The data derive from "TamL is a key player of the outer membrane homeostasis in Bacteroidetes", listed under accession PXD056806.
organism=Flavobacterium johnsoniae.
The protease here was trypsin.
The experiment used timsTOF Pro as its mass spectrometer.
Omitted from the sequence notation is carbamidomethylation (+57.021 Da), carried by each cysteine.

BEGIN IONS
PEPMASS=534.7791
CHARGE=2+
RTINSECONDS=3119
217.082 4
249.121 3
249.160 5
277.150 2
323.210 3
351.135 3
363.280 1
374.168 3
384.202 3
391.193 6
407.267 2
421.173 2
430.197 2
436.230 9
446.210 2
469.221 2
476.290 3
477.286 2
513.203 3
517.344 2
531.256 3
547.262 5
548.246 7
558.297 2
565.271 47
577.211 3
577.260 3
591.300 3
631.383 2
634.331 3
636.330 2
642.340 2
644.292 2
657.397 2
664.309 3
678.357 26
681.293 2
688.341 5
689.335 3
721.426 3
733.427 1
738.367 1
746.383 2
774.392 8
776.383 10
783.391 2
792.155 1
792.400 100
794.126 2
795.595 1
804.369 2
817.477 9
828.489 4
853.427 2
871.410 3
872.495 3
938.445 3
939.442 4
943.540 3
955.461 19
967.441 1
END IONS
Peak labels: 249.160 a2, 277.150 b2, 374.168 b3-NH3, 391.193 b3, 436.230 y3, 469.221 y7-H2O^2, 547.262 y4-H2O, 548.246 y4-NH3, 565.271 y4, 678.357 y5, 774.392 y6-H2O, 792.400 y6, 938.445 y7-NH3, 955.461 y7
Possible peptides:
#1 LYNIEFNR - 0.99
Modifications: none
Theoretical neutral mass: 1067.5400 Da
Precursor error: +3.4 ppm
Matched intensity: 65%
Bond coverage: 5 of 7
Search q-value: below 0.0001
Precursor neutral mass: 1067.544 Da
Order not fixed by the main ion series: F6-R8